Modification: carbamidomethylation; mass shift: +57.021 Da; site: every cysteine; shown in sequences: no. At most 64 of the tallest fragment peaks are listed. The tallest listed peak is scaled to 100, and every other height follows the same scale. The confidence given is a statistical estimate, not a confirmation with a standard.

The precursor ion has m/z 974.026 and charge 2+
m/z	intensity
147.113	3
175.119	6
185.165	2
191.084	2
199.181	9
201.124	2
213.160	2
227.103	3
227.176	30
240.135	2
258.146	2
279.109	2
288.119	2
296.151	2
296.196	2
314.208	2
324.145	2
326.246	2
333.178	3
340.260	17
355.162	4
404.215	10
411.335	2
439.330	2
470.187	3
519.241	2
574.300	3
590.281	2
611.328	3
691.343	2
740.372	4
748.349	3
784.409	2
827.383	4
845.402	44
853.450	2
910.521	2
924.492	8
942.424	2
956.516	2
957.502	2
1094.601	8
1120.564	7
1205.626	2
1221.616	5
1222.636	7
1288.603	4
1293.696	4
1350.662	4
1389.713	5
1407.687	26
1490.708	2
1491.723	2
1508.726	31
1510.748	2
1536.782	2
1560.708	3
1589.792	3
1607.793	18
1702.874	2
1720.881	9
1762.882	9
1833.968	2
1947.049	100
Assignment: LLIVTGETFKPGTADAGEK
Probability correct: 0.99
Formula: C87H143N21O29; Bond coverage: 15 of 18; Species: Streptomyces rimosus; Residues whose order the peaks leave open: F9-K10, G12-T13, G17-E18
Peak annotations:
m/z 147.113: y(1)
m/z 333.178: y(3)
m/z 404.215: y(4)
m/z 519.241: y(5)
m/z 590.281: y(6)
m/z 748.349: y(8)
m/z 845.402: y(9)
m/z 1120.564: y(11)
m/z 1221.616: y(12)
m/z 1350.662: y(13)
m/z 1407.687: y(14)
m/z 1508.726: y(15)
m/z 1607.793: y(16)
m/z 1720.881: y(17)
m/z 1833.968: y(18)
m/z 227.176: b(2)
m/z 340.260: b(3)
m/z 439.330: b(4)
m/z 258.146: y(2)-H2O
m/z 827.383: y(9)-H2O
m/z 1490.708: y(15)-H2O
m/z 1589.792: y(16)-H2O
m/z 1702.874: y(17)-H2O
m/z 199.181: a(2)
m/z 411.335: a(4)
m/z 1947.049: precursor
m/z 185.165: int(IV-CO)
m/z 201.124: int(VT)
m/z 213.160: int(IV)
m/z 288.119: int(TGE)
m/z 296.196: int(IVT-H2O)
m/z 314.208: int(IVT)
m/z 326.246: int(LIV)
m/z 1491.723: y(15)-H2O iso1

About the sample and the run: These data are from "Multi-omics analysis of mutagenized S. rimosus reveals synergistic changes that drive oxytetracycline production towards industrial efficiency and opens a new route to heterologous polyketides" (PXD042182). The sample originates from Streptomyces rimosus subsp. rimosus. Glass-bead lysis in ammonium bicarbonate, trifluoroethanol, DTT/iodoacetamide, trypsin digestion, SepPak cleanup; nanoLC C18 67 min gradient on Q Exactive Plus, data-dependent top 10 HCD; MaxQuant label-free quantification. Recorded for this sample: material: cells. Digestion: trypsin. The peak lists were processed by MaxQuant, which moves fragments of known charge to their 1+ m/z.